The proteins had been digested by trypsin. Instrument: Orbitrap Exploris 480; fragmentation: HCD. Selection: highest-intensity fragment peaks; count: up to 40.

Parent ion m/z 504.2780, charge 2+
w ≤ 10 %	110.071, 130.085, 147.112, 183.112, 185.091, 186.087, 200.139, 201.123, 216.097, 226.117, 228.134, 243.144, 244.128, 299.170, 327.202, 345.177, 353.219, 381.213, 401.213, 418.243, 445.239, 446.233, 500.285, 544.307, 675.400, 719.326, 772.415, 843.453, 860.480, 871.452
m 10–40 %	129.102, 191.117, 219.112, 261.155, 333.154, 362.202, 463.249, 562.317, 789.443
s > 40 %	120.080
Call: FANLVTTNK (confidence 99%)
Modifications: none | Elemental formula: C45H74N12O14 | Theoretical neutral mass: 1006.5447 Da | Share of listed intensity explained: 94% | Bonds covered: 8 of 8 | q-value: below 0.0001
Marked peaks: 120.080 -> immonium F, 129.102 -> y1-H2O, 130.085 -> y1-NH3, 147.112 -> y1, 183.112 -> VT-H2O internal, 186.087 -> AN internal, 191.117 -> a2, 200.139 -> NL-CO internal, 201.123 -> VT internal, 216.097 -> TN internal, 219.112 -> b2, 228.134 -> NL internal, 243.144 -> y2-H2O, 244.128 -> y2-NH3, 261.155 -> y2, 299.170 -> ANL internal, 327.202 -> NLV internal, 333.154 -> b3, 345.177 -> y3-NH3, 362.202 -> y3, 418.243 -> a4, 445.239 -> y4-H2O, 446.233 -> b4, 463.249 -> y4, 544.307 -> y5-H2O, 562.317 -> y5, 675.400 -> y6, 772.415 -> y7-NH3, 789.443 -> y7, 860.480 -> y8